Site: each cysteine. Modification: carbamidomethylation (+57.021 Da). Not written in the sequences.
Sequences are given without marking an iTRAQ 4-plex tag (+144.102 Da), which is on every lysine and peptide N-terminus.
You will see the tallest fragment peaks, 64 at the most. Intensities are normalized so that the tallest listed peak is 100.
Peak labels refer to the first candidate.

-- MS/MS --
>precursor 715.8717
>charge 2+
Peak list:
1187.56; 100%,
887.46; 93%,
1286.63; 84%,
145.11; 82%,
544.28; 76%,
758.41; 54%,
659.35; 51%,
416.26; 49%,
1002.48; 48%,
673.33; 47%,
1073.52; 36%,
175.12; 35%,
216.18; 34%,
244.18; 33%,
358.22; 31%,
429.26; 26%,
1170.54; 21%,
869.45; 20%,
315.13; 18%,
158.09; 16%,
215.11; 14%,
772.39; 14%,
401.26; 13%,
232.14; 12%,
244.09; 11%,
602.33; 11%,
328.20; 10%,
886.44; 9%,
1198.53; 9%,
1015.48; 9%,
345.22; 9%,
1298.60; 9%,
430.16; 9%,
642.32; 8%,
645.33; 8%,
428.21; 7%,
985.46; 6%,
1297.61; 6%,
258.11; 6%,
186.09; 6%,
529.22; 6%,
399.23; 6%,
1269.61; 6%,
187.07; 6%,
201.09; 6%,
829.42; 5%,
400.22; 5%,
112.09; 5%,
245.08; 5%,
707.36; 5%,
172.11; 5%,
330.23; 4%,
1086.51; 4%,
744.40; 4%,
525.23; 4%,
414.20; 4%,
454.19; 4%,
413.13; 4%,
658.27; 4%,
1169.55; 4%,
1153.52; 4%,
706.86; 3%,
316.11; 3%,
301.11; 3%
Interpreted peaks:
- y1, 175.12
- y2, 232.14
- y3, 345.22
- y4, 416.26
- y6, 602.33
- y7, 659.35
- y8, 758.41
- y9, 887.46
- y10, 1002.48
- y11, 1073.52
- y12, 1187.56
- b1, 244.18
- b2, 358.22
- b3, 429.26
- b4, 544.28
- b5, 673.33
- b6, 772.39
- b7, 829.42
- b8, 886.44
- b9, 1015.48
- b10, 1086.51
- y1-NH3, 158.09
- y2-NH3, 215.11
- y3-NH3, 328.20
- y4-NH3, 399.23
- y7-NH3, 642.32
- y9-H2O, 869.45
- y10-NH3, 985.46
- y12-H2O, 1169.55
- y12-NH3, 1170.54
- a1, 216.18
- a2, 330.23
- a3, 401.26
- a5, 645.33
- a6, 744.40
- precursor-H2O^2, 706.86
- precursor-NH3^2, 707.36
- int(NA), 186.09
- int(AD), 187.07
- int(EA), 201.09
- int(GGE), 244.09
- int(DE), 245.08
- int(GEA), 258.11
- int(NAD), 301.11
- int(GGEA), 315.13
- int(ADE), 316.11
- int(NADE), 430.16
- R-NH3 immonium, 112.09
- intact tag, 145.11
Top hit: VNADEVGGEALGR (prob. 99%)
Modifications: only the fixed ones
Calculated monoisotopic mass: 1429.7283 Da
Precursor error: +0.4 ppm
Share of listed intensity explained: 87%
Bond coverage: 12 of 12
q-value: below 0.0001

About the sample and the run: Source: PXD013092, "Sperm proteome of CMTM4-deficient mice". The sample was sourced from Mus musculus. Digestion enzyme: trypsin. MS instrument: Q Exactive.